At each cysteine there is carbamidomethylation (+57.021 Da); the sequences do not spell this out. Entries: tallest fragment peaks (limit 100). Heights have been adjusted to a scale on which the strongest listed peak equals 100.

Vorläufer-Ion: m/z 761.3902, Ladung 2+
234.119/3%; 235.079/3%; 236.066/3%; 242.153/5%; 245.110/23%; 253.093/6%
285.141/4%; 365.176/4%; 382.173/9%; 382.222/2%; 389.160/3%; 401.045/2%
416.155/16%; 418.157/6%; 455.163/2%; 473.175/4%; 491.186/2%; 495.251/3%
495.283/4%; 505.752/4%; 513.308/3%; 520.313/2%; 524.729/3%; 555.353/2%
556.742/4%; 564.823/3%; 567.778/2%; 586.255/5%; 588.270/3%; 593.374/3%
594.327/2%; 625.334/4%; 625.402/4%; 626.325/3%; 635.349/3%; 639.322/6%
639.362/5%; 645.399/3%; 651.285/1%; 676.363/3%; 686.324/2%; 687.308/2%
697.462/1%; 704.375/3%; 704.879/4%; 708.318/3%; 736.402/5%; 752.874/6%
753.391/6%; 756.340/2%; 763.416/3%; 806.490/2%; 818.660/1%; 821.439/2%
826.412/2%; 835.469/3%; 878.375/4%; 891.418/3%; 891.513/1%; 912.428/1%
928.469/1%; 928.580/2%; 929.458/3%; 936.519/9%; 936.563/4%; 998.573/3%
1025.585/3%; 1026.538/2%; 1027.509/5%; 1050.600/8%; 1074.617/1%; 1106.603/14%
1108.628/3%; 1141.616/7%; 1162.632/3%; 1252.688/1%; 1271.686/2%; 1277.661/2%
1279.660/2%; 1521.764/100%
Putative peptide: DHYGLTQLVLHPE
Est. probability: 99%
Chemical formula: C69H104N18O21; Organism: Caulobacter vibrioides; Termini: one end was not made by the enzyme; Order not shown by the fragments: D1-H2, Q7-L8, P12-E13
Interpreted peaks: 235.079 = b2-H2O | 245.110 = y2 | 253.093 = b2 | 382.173 = y3 | 416.155 = b3 | 455.163 = b4-H2O | 473.175 = b4 | 495.251 = y4 | 505.752 = b9-NH3++ | 586.255 = b5 | 594.327 = y5 | 635.349 = y11++ | 687.308 = b6 | 752.874 = prec-NH3++ | 835.469 = y7 | 928.469 = b8 | 936.519 = y8 | 1027.509 = b9 | 1106.603 = y10 | 1277.661 = b11 | 1521.764 = prec

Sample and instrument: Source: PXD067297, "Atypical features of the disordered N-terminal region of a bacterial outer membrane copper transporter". The sample analysed here came from Caulobacter vibrioides NA1000. Sample details: strain: NA1000; medium: PYE. Protein cleavage by trypsin. MS instrument: timsTOF Pro.